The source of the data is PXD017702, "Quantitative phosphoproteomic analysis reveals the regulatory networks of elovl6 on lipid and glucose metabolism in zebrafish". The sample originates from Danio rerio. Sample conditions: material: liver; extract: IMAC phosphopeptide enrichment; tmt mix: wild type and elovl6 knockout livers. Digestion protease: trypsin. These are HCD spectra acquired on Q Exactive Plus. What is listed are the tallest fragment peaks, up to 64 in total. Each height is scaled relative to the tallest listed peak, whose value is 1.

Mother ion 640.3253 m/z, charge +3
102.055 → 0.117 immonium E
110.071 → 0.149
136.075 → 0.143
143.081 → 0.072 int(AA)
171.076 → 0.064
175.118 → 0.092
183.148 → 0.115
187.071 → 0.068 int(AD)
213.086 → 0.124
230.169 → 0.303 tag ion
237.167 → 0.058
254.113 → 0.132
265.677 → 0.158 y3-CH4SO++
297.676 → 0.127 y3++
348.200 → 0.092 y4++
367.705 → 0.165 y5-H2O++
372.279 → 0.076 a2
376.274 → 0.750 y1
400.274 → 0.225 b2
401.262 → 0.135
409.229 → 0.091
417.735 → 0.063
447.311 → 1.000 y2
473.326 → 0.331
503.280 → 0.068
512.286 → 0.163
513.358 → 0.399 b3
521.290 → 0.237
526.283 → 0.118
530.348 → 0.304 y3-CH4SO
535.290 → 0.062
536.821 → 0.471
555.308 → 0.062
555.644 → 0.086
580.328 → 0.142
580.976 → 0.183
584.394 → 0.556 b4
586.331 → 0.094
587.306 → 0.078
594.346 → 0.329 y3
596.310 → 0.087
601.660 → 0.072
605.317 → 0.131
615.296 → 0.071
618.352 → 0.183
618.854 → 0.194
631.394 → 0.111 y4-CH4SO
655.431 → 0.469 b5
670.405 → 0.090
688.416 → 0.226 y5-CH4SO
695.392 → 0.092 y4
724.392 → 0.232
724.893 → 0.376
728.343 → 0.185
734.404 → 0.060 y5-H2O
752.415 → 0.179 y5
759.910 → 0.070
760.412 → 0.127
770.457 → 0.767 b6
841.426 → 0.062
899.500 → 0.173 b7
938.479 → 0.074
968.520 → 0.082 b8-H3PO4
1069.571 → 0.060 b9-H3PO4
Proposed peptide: [+229.1629]-GILAADES[+79.9663]TGTM[+15.9949]AK[+229.1629], probability 90% or [+229.1629]-GILAADEST[+79.9663]GTM[+15.9949]AK[+229.1629], probability 10%
These differ only in where the modification sits.
PTMs: a TMT 6/10/11-plex tag on the N-terminus, phosphorylation on S8, oxidation on M12 and a TMT 6/10/11-plex tag on K14 | Theoretical neutral mass: 1917.9524 Da | Share of listed intensity explained: 57% | Bonds covered: 11 of 13 | Protein match: Fructose-bisphosphate aldolase B (aldob, Q8JH71) | Measured neutral mass: 1917.954 Da | Order not fixed by the main ion series: G1-I2, S8-T9